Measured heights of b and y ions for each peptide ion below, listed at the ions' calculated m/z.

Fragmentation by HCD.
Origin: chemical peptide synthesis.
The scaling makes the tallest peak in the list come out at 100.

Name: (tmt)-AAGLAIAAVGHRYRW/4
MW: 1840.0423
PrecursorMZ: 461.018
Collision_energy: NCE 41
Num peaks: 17
205.097 2 y1
301.207 12 b1
361.198 3 y2
372.244 21 b2
409.214 2 y5^2
429.266 100 b3
437.725 4 y6^2
487.259 8 y7^2
522.778 21 y8^2
524.262 5 y3
542.350 89 b4
558.297 58 y9^2
613.387 63 b5
614.839 16 y10^2
650.357 7 y11^2
726.471 2 b6
874.443 2 y6

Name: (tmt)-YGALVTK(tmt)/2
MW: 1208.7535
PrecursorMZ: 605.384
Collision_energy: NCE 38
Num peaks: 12
376.276 83 y1
393.234 57 b1
450.255 35 b2
477.323 92 y2
521.292 88 b3
576.392 63 y3
634.376 100 b4
689.476 31 y4
733.445 59 b5
760.513 16 y5
817.534 67 y6
834.492 27 b6

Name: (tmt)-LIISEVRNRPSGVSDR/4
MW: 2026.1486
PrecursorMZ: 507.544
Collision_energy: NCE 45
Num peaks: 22
175.119 100 y1
290.146 4 y2
343.254 94 b1
377.178 17 y3
414.894 12 y11^3
437.230 3 y8^2
456.338 81 b2
476.246 6 y4
494.252 7 y9^2
517.977 2 b12^3
520.837 2 b7^2
524.613 1 y14^3
533.268 16 y5
562.308 3 y15^3
569.422 18 b3
577.858 2 b8^2
618.353 2 b15^3
620.300 16 y6
656.454 11 b4
717.353 32 y7
785.497 9 b5
884.565 2 b6

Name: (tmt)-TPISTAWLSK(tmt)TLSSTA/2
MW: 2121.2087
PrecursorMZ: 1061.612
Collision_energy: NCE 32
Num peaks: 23
331.218 100 b1
541.355 15 b3
579.298 1 y6
628.387 10 b4
729.434 9 b5
772.466 20 b10^2
800.472 17 b6
822.990 26 b11^2
879.532 33 b12^2
896.506 7 y15^2
923.048 25 b13^2
936.556 7 y7
966.564 16 b14^2
986.551 12 b7
1017.088 18 b15^2
1023.588 21 y8
1099.635 10 b8
1136.672 12 y9
1322.752 10 y10
1393.789 7 y11
1494.837 3 y12
1581.869 5 y13
1792.005 10 y15

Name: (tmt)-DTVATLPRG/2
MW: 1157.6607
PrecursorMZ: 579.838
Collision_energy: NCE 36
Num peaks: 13
329.193 24 y3
345.197 40 b1
442.277 21 y4
446.245 24 b2
542.322 16 b8^2
543.325 8 y5
545.313 28 b3
614.362 21 y6
616.350 48 b4
713.430 22 y7
717.398 100 b5
814.478 85 y8
830.482 37 b6

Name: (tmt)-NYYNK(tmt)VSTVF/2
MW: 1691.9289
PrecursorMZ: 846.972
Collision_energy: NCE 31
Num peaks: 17
265.155 3 y2
344.213 27 b1
507.276 21 b2
571.324 40 b5^2
620.858 56 b6^2
664.374 58 b7^2
670.340 14 b3
714.898 100 b8^2
764.432 77 b9^2
784.383 12 b4
909.561 6 y6
1023.604 9 y7
1141.641 4 b5
1186.667 9 y8
1240.709 3 b6
1327.741 2 b7
1349.730 9 y9

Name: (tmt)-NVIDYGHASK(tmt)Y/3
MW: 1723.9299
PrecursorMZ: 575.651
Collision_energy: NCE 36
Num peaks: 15
182.081 13 y1
344.213 14 b1
443.282 30 b2
514.772 12 b7^2
527.780 6 y7^2
539.339 16 y2
550.290 4 b8^2
556.366 16 b3
593.806 3 b9^2
626.371 74 y3
671.393 100 b4
697.408 92 y4
834.456 31 b5
891.477 92 b6
1169.579 3 y8

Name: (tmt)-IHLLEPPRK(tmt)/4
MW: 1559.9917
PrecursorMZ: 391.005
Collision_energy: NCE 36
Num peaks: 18
240.660 19 b2^2
266.692 1 y2^2
297.202 6 b3^2
315.218 5 y3^2
343.254 65 b1
353.744 2 b4^2
363.745 100 y4^2
376.276 16 y1
406.922 1 y8^3
418.266 2 b5^2
428.266 14 y5^2
466.792 1 b6^2
480.313 72 b2
484.808 48 y6^2
541.350 21 y7^2
593.397 9 b3
629.430 2 y3
726.482 5 y4

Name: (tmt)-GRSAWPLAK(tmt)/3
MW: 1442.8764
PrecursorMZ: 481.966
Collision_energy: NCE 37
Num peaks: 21
222.150 14 b2^2
265.666 12 b3^2
287.192 23 b1
301.185 19 b4^2
329.228 24 y4^2
376.276 52 y1
394.224 25 b5^2
442.751 36 b6^2
447.313 100 y2
499.293 20 b7^2
530.325 3 b3
534.811 9 b8^2
560.397 56 y3
601.362 12 b4
657.450 93 y4
787.441 18 b5
843.529 5 y5
914.566 2 y6
997.578 6 b7
1001.598 2 y7
1068.615 5 b8

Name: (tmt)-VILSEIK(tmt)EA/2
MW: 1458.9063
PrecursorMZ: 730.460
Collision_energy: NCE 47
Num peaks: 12
329.239 100 b1
442.323 49 b2
555.407 20 b3
576.355 16 y3
642.439 15 b4
689.440 8 y4
771.481 16 b5
818.482 3 y5
884.565 3 b6
905.514 5 y6
1018.598 3 y7
1131.682 2 y8

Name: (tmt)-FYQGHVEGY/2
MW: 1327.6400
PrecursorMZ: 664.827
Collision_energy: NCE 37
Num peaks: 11
182.081 6 y1
239.103 4 y2
377.239 12 b1
431.724 33 b5^2
481.258 3 b6^2
540.302 16 b2
545.780 3 b7^2
574.290 1 b8^2
668.361 35 b3
725.382 100 b4
862.441 11 b5

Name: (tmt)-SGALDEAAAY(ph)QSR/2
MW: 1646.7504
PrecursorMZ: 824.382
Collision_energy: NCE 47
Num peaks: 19
175.119 93 y1
262.151 34 y2
317.202 47 b1
374.224 60 b2
388.160 2 y6^2
390.210 17 y3
445.261 82 b3
558.345 39 b4
633.239 6 y4
673.372 100 b5
704.276 7 y5
802.414 60 b6
846.351 11 y7
873.452 35 b7
944.489 18 b8
975.393 9 y8
1015.526 7 b9
1090.420 3 y9
1331.563 1 y12